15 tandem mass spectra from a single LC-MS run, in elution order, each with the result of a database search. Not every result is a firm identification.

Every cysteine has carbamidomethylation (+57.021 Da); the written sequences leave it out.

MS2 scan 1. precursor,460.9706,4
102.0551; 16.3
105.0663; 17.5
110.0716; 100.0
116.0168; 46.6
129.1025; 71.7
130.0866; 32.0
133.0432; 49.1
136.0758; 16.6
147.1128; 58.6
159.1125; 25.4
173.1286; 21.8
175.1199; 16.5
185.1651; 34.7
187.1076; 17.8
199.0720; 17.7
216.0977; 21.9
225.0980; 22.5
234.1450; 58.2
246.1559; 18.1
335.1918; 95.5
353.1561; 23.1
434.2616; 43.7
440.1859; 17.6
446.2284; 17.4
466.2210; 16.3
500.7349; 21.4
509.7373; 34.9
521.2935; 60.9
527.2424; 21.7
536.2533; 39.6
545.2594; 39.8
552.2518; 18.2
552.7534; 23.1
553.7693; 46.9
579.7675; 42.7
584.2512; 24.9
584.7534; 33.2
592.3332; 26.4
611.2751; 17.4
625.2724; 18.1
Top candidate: SQHSPISHGSACASVTSK
Confidence: secure
Other possibilities: none
Modifications: only the fixed ones; Elemental formula: C74H121N25O28S; Share of listed intensity explained: 70%; Neutral mass: 1839.853 Da; Cleavage: one end was not made by the enzyme
Peak annotations:
147.1128,y1
234.1450,y2
335.1918,y3
434.2616,y4
521.2935,y5
592.3332,y6
552.7534,y11^2
216.0977,b2
353.1561,b3
440.1859,b4
466.2210,b9^2
509.7373,b10^2
545.2594,b11^2
625.2724,b12^2
129.1025,y1-H2O
130.0866,y1-NH3
199.0720,b2-NH3
500.7349,b10-H2O^2
536.2533,b11-H2O^2
159.1125,internal SV-CO
187.1076,internal SV
225.0980,internal HS
110.0716,imm H
133.0432,imm C(cam)

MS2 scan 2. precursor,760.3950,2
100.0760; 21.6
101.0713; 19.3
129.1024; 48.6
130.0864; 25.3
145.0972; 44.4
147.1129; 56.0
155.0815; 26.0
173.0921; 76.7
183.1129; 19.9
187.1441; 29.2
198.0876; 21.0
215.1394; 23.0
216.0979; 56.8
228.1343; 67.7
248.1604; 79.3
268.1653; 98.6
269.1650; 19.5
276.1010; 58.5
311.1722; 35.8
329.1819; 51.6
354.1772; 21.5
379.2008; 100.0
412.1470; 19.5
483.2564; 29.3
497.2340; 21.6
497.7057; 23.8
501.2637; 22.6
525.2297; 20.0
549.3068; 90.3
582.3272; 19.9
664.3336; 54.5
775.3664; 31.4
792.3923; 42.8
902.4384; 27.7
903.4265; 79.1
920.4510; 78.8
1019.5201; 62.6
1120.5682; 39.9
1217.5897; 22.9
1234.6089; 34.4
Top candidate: ATLNTVQQDGIMTK
Confidence: secure
Other possibilities: none
Modifications: none; Elemental formula: C63H110N18O23S; Share of listed intensity explained: 87%; Neutral mass: 1518.775 Da; Cleavage: one end was not made by the enzyme
Peak annotations:
147.1129,y1
248.1604,y2
379.2008,y3
549.3068,y5
664.3336,y6
792.3923,y7
920.4510,y8
1019.5201,y9
1120.5682,y10
1234.6089,y11
173.0921,b2
501.2637,b5
129.1024,y1-H2O
130.0864,y1-NH3
775.3664,y7-NH3
902.4384,y8-H2O
903.4265,y8-NH3
1217.5897,y11-NH3
155.0815,b2-H2O
268.1653,b3-H2O
483.2564,b5-H2O
582.3272,b6-H2O
145.0972,a2
187.1441,internal TL-CO
198.0876,internal NT-H2O
215.1394,internal TL
216.0979,internal NT
228.1343,internal LN
311.1722,internal TLN-H2O
329.1819,internal TLN
101.0713,imm Q

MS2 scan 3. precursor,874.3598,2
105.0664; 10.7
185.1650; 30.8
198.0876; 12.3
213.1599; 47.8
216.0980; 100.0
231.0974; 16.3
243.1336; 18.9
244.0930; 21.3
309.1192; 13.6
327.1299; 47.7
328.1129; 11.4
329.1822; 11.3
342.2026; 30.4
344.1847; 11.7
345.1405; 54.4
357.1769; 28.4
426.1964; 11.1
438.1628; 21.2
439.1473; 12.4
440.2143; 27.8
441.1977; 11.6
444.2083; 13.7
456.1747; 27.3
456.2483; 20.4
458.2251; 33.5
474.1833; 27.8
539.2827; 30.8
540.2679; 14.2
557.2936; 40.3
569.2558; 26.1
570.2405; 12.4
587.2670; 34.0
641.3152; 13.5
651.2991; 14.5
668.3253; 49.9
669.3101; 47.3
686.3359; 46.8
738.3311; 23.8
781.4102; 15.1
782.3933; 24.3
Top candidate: SQLQDYCDPDSYEK
Confidence: uncertain
Other possibilities: none
Neutral mass: 1746.705 Da
Peak annotations:
738.3311,y6
216.0980,b2
329.1822,b3
198.0876,b2-H2O
440.2143,b4-NH3

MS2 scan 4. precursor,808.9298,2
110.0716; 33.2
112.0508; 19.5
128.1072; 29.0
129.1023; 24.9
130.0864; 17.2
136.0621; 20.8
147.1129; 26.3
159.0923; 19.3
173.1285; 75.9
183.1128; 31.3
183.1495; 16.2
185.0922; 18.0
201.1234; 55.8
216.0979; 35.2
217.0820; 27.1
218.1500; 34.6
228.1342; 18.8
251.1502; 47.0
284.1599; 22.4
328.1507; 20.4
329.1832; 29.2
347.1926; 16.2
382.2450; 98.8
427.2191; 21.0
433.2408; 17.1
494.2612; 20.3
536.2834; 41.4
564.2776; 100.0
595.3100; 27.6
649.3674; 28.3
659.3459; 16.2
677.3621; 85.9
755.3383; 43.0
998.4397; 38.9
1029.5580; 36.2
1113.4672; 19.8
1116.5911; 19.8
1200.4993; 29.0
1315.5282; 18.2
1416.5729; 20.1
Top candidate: NTLTASPDGTLIASAGK
Confidence: probable
Other possibilities: none
Modifications: none; Elemental formula: C68H117N19O26; Share of listed intensity explained: 16%; Neutral mass: 1615.845 Da; Cleavage: one end was not made by the enzyme
Peak annotations:
147.1129,y1
433.2408,y5
1029.5580,y11
1116.5911,y12
216.0979,b2
329.1832,b3
129.1023,y1-H2O
130.0864,y1-NH3

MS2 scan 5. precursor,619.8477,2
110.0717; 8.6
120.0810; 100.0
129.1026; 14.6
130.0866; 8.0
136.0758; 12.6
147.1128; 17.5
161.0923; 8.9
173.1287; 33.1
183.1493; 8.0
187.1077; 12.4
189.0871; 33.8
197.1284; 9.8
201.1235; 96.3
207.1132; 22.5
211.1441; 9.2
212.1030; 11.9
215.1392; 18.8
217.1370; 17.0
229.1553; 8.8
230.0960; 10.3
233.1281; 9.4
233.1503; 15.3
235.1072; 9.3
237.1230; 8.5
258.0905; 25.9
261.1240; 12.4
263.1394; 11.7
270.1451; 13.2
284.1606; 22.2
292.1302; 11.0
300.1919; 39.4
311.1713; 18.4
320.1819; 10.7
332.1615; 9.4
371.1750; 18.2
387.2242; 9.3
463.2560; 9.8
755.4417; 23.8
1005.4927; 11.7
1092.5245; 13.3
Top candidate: PCILPQLQAAK
Confidence: favoured
Other possibilities: none
Neutral mass: 1237.681 Da
Peak annotations:
147.1128,y1
755.4417,y7
258.0905,b2
371.1750,b3
129.1026,y1-H2O
130.0866,y1-NH3
201.1235,y2-NH3
230.0960,a2

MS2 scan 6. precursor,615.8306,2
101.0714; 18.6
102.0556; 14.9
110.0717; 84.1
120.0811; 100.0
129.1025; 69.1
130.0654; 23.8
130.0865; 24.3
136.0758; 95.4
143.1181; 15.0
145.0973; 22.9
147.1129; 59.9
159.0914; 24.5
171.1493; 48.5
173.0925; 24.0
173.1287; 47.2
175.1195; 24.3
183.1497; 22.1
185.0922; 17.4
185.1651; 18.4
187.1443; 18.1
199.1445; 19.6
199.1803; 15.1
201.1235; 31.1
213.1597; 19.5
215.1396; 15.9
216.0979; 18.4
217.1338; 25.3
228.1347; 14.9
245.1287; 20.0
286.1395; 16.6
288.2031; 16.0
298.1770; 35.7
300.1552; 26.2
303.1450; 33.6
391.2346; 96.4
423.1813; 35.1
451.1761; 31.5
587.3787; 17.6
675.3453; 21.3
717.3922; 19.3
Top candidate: ATNEDLVELVK
Confidence: uncertain
Other possibilities: none
Neutral mass: 1229.647 Da
Peak annotations:
147.1129,y1
587.3787,y5
173.0925,b2
129.1025,y1-H2O
130.0865,y1-NH3
145.0973,a2
102.0556,imm E

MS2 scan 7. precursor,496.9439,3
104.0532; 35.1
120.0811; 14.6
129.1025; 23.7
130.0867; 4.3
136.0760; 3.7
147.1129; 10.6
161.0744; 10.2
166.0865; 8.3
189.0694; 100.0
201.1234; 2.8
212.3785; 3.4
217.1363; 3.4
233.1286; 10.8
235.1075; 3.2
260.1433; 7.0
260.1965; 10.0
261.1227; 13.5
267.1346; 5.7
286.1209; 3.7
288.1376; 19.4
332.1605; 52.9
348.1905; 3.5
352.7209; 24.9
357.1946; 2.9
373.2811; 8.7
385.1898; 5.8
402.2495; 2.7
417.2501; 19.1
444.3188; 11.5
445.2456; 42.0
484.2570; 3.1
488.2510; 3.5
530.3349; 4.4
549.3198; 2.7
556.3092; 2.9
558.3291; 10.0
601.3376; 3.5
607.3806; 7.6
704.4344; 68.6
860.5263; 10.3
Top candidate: no peptide assigned
Neutral mass: 1487.810 Da

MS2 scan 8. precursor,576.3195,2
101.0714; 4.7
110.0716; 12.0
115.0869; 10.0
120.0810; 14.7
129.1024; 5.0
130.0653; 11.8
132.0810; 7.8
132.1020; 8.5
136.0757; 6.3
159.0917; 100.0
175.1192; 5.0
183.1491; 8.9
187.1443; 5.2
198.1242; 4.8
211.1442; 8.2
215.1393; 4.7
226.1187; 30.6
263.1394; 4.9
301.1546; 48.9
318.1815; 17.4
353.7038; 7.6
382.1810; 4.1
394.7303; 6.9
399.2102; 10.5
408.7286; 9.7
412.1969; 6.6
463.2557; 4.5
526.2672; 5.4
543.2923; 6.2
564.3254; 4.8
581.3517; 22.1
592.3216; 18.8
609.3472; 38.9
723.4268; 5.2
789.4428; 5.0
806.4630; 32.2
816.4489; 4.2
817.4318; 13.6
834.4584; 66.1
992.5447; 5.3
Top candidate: QNRPLPQWI
Confidence: secure
Other possibilities: none
Modifications: none; Elemental formula: C53H82N16O13; Share of listed intensity explained: 72%; Neutral mass: 1150.624 Da; Cleavage: one end was not made by the enzyme
Peak annotations:
132.1020,y1
318.1815,y2
543.2923,y4
399.2102,b3
609.3472,b5
353.7038,b6^2
834.4584,b7
526.2672,y4-NH3
382.1810,b3-NH3
592.3216,b5-NH3
816.4489,b7-H2O
817.4318,b7-NH3
408.7286,b7-H2O^2
101.0714,a1
581.3517,a5
806.4630,a7
183.1491,internal PL-CO
198.1242,internal PQ-CO
211.1442,internal PL
226.1187,internal PQ
412.1969,internal PQW
159.0917,imm W

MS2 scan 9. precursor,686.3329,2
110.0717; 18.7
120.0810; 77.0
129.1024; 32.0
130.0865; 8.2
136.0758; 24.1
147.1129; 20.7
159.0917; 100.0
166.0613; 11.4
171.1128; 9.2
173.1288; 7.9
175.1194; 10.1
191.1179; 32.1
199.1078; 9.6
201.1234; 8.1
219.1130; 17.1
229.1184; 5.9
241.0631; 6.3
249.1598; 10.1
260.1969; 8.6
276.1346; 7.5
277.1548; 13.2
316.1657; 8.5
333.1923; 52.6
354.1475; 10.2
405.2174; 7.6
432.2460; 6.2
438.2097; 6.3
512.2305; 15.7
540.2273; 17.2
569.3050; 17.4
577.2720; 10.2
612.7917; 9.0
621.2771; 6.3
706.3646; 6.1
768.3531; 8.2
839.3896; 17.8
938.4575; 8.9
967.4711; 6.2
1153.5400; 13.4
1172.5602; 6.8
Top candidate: FAGENFHHGDKL
Confidence: probable
Other possibilities: none
Modifications: none; Elemental formula: C62H86N18O18; Share of listed intensity explained: 35%; Neutral mass: 1370.651 Da; Cleavage: one end was not made by the enzyme
Peak annotations:
260.1969,y2
432.2460,y4
569.3050,y5
706.3646,y6
967.4711,y8
1153.5400,y10
577.2720,y10^2
612.7917,y11^2
219.1130,b2
276.1346,b3
191.1179,a2
438.2097,internal HGDK
110.0717,imm H
120.0810,imm F

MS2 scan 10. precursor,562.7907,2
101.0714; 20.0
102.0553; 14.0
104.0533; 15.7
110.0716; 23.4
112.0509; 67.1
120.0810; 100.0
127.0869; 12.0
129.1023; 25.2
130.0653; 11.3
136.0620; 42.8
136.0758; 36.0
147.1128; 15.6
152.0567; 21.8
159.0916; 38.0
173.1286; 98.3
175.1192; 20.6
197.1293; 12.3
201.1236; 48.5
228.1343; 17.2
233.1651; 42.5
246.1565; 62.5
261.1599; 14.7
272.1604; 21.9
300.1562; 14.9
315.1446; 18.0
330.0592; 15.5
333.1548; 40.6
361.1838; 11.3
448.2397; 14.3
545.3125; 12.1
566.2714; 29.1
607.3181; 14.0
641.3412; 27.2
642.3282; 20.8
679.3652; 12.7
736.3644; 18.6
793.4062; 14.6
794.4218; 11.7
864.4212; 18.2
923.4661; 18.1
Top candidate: FLQEFVDAR
Confidence: secure
Other possibilities: none
Modifications: none; Elemental formula: C52H77N13O15; Share of listed intensity explained: 31%; Neutral mass: 1123.567 Da; Cleavage: one end was not made by the enzyme
Peak annotations:
175.1192,y1
246.1565,y2
361.1838,y3
607.3181,y5
736.3644,y6
864.4212,y7
261.1599,b2
233.1651,a2
101.0714,imm Q
102.0553,imm E
120.0810,imm F

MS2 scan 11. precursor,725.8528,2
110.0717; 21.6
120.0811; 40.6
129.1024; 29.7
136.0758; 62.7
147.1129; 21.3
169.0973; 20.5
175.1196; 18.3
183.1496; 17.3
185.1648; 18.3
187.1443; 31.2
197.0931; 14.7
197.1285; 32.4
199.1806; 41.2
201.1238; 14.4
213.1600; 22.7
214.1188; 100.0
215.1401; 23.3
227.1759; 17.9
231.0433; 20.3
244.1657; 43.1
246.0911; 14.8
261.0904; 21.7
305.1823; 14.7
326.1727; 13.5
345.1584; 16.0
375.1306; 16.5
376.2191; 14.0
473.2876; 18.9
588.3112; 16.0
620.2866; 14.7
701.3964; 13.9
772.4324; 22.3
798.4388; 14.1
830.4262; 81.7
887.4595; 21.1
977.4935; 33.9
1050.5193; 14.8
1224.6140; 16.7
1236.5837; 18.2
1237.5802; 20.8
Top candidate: VNMEFPIDEATGK
Confidence: probable
Other possibilities: none
Modifications: none; Elemental formula: C63H99N15O22S; Share of listed intensity explained: 42%; Neutral mass: 1449.691 Da; Cleavage: one end was not made by the enzyme
Peak annotations:
147.1129,y1
305.1823,y3
376.2191,y4
620.2866,y6
830.4262,y8
977.4935,y9
1237.5802,y11
214.1188,b2
345.1584,b3
129.1024,y1-H2O
197.0931,b2-NH3
326.1727,internal PID
375.1306,internal NME
120.0811,imm F

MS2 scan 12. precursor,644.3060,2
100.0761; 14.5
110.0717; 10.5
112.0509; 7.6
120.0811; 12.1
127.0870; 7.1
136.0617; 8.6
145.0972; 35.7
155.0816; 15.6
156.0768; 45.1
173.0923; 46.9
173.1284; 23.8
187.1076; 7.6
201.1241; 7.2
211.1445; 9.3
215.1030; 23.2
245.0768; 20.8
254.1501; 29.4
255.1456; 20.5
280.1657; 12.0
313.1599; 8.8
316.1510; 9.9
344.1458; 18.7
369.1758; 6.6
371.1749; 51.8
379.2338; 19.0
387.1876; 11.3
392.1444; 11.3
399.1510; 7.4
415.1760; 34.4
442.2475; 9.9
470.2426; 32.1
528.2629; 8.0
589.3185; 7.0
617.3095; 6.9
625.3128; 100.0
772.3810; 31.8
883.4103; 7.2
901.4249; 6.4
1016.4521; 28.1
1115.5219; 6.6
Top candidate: ATVDEFPLCVH
Confidence: secure
Other possibilities: none
Modifications: only the fixed ones; Elemental formula: C57H86N14O18S; Share of listed intensity explained: 87%; Neutral mass: 1286.597 Da; Cleavage: one end was not made by the enzyme
Peak annotations:
156.0768,y1
255.1456,y2
415.1760,y3
528.2629,y4
625.3128,y5
313.1599,y5^2
772.3810,y6
901.4249,y7
1016.4521,y8
1115.5219,y9
173.0923,b2
387.1876,b4
883.4103,y7-H2O
155.0816,b2-H2O
254.1501,b3-H2O
369.1758,b4-H2O
145.0972,a2
173.1284,internal TV-CO
187.1076,internal VD-CO
201.1241,internal TV
211.1445,internal PL
215.1030,internal VD
245.0768,internal DE
316.1510,internal TVD
344.1458,internal VDE
371.1749,internal PLC
392.1444,internal DEF
470.2426,internal PLCV
110.0717,imm H
120.0811,imm F

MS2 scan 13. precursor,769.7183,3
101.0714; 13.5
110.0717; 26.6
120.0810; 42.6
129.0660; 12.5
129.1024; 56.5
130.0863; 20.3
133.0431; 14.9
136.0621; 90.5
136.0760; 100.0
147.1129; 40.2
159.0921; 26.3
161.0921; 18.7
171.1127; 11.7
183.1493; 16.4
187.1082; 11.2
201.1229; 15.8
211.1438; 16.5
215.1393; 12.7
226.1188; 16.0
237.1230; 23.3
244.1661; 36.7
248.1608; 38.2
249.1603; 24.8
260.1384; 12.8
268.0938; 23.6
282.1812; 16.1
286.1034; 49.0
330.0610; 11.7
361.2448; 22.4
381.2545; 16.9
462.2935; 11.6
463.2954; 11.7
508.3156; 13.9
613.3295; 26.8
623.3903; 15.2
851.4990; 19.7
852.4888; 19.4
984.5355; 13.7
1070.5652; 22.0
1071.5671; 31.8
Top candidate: NKPLAVIGGGDSACEEAEFLTK via the M+1 peak
Confidence: uncertain
Other possibilities: none
Neutral mass: 2306.133 Da (M+1 peak)
Peak annotations:
147.1129,y1
248.1608,y2
361.2448,y3
508.3156,y4
623.3903,b6
129.1024,y1-H2O
130.0863,y1-NH3
226.1188,b2-NH3
282.1812,internal PLA
120.0810,imm F
133.0431,imm C(cam)

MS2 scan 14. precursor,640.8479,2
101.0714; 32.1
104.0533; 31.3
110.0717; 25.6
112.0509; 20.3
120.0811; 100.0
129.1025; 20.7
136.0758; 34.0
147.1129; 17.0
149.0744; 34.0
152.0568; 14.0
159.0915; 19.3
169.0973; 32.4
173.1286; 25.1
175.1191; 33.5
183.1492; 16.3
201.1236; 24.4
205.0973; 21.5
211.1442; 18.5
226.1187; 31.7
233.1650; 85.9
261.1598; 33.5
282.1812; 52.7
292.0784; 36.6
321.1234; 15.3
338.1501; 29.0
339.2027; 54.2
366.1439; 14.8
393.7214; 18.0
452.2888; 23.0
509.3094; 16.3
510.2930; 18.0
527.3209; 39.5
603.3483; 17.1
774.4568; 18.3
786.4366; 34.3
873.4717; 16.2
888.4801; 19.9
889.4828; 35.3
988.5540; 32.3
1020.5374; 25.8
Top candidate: FIFSPASGIVDK
Confidence: favoured
Other possibilities: none
Neutral mass: 1279.681 Da
Peak annotations:
147.1129,y1
786.4366,y8
393.7214,y8^2
873.4717,y9
1020.5374,y10
261.1598,b2
129.1025,y1-H2O
233.1650,a2
120.0811,imm F

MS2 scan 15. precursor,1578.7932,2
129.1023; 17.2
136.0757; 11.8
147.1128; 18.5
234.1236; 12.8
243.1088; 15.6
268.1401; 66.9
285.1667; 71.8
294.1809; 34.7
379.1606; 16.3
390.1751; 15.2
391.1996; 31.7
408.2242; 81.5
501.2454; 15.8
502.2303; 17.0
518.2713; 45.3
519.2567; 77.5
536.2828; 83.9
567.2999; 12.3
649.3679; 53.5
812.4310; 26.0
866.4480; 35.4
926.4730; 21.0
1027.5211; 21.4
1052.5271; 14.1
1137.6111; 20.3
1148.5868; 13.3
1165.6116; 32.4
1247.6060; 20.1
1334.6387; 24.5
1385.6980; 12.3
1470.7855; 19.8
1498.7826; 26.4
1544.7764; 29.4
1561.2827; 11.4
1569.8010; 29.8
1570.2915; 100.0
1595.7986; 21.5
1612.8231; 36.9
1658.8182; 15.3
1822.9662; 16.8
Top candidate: QRPGQGLEWIGYINPGNGYINYNEKFK via the M+1 peak
Confidence: probable
Other possibilities: none
Modifications: none; Elemental formula: C145H211N39O41; Share of listed intensity explained: 47%; Neutral mass: 3155.572 Da (M+1 peak)
Peak annotations:
147.1128,y1
294.1809,y2
285.1667,b2
567.2999,b5
866.4480,b8
1052.5271,b9
1165.6116,b10
1385.6980,b12
1498.7826,b13
1612.8231,b14
129.1023,y1-H2O
268.1401,b2-NH3
1148.5868,b10-NH3
1595.7986,b14-NH3
1137.6111,a10
1470.7855,a13
243.1088,internal GQG
391.1996,internal YIN
519.2567,internal NEKF
136.0757,imm Y

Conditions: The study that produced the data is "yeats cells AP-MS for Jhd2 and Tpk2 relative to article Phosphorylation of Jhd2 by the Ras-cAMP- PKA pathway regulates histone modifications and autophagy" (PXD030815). The sample derives from Saccharomyces cerevisiae. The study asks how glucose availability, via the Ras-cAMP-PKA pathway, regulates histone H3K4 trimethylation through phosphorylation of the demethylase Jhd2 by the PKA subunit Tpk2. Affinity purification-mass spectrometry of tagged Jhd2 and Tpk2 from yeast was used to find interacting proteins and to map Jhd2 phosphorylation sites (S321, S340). Yeast grown in YPD to OD600 1.0; bead-beater lysis; anti-FLAG or IgG bead pull-down of tagged bait; on-bead reduction, alkylation, trypsin digestion; C18 desalting; nanoLC (PepMap C18, 70 min gradient) on Q Exactive HF, DDA; Proteome Discoverer search with phosphosites. The protein sample was treated with trypsin for digestion. The spectra come from Q Exactive HF, and fragmentation was by HCD.